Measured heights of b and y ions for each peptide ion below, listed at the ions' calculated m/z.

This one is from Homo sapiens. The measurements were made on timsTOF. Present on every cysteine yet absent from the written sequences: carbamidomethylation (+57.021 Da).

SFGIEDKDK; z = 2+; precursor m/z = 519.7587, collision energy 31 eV
235.108 17 b2
262.140 13 y2
292.129 18 b3
390.235 22 y3
505.262 65 y4
534.256 9 b5
634.304 86 y5
747.388 38 y6
777.378 16 b7
804.410 100 y7
892.405 31 b8
951.478 16 y8

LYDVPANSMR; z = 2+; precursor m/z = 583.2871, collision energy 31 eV
277.155 12 b2
392.182 40 b3
393.191 12 y3
491.250 10 b4
507.234 13 y4
578.271 15 y5
675.324 100 y6
774.393 22 y7
889.420 31 y8
1052.483 8 y9

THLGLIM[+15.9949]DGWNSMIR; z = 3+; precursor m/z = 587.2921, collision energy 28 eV
391.715 77 b7^2+
409.219 52 b4
419.243 94 y3
449.229 30 b8^2+
506.276 54 y4
522.303 20 b5
570.779 90 b10^2+
620.318 73 y5
635.388 23 b6
676.328 91 y11^2+
761.381 48 y13^2+
806.398 31 y6
863.419 100 y7
897.450 59 b8
954.471 51 b9

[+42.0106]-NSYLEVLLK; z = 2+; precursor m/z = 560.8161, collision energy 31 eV
260.197 34 y2
373.281 26 y3
407.156 52 b3
472.349 43 y4
520.240 25 b4
601.392 78 y5
714.476 77 y6
877.539 100 y7
964.571 31 y8

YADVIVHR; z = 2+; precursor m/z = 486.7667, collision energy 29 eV
235.108 24 b2
312.178 11 y2
350.135 28 b3
411.246 35 y3
449.203 15 b4
524.330 65 y4
562.287 23 b5
623.399 19 y5
738.426 100 y6
798.414 8 b7
809.463 26 y7

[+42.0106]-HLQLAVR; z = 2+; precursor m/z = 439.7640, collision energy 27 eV
274.187 14 y2
293.161 38 b2
345.224 38 y3
421.219 14 b3
458.309 16 y4
534.303 17 b4
586.367 100 y5
605.341 21 b5
699.451 33 y6
704.409 14 b6

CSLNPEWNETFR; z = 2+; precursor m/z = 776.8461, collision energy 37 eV
248.070 50 b2
322.187 27 y2
361.154 18 b3
423.235 17 y3
475.197 100 b4
552.278 23 y4
572.250 45 b5
666.321 17 y5
701.292 45 b6
852.400 28 y6
887.372 19 b7
981.442 43 y7
1078.495 47 y8
1192.538 16 y9
1305.622 13 y10

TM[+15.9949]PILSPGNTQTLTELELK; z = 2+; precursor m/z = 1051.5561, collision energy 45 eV
249.090 23 b2
459.227 100 b4
502.324 45 y4
572.311 27 b5
631.366 27 y5
659.343 53 b6
813.417 25 b8
927.460 42 b9
1028.508 76 b10
1156.567 47 b11
1443.769 27 y13
1530.801 36 y14
1643.885 29 y15

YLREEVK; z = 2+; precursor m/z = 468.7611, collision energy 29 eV
246.181 13 y2
277.155 7 b2
433.256 14 b3
504.266 12 y4
562.298 10 b4
660.367 9 y5
691.341 100 b5
773.452 10 y6
790.409 62 b6

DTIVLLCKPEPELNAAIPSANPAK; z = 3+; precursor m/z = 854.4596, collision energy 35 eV
217.082 19 b2
315.203 15 y3
330.166 26 b3
342.687 24 y7^2+
399.229 20 y8^2+
429.234 34 b4
429.246 13 y4
472.268 19 b8^2+
500.283 15 y5
527.288 9 y11^2+
542.318 25 b5
585.315 28 b10^2+
587.315 6 y6
633.842 21 b11^2+
655.403 51 b6
684.367 100 y7
696.878 34 y14^2+
698.363 22 b12^2+
754.905 17 b13^2+
761.399 19 y15^2+
797.452 25 y8
809.925 5 y16^2+
811.927 23 b14^2+
815.433 17 b7
847.445 23 b15^2+
868.489 35 y9
873.973 10 y17^2+
882.964 31 b16^2+
939.506 8 b17^2+
939.526 14 y10
943.528 17 b8
953.988 19 y18^2+
1010.530 24 y19^2+
1053.569 9 y11
1067.067 57 b20^2+
1067.072 26 y20^2+
1116.606 18 y21^2+
1124.088 12 b21^2+
1166.653 11 y12
1169.623 9 b10
1172.615 7 b22^2+
1173.149 21 y22^2+
1395.719 8 b12

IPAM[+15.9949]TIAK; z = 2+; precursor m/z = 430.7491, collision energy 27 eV
331.234 14 y3
429.217 12 b4
432.282 19 y4
530.264 24 b5
579.317 36 y5
643.348 21 b6
650.354 62 y6
714.385 14 b7
747.407 100 y7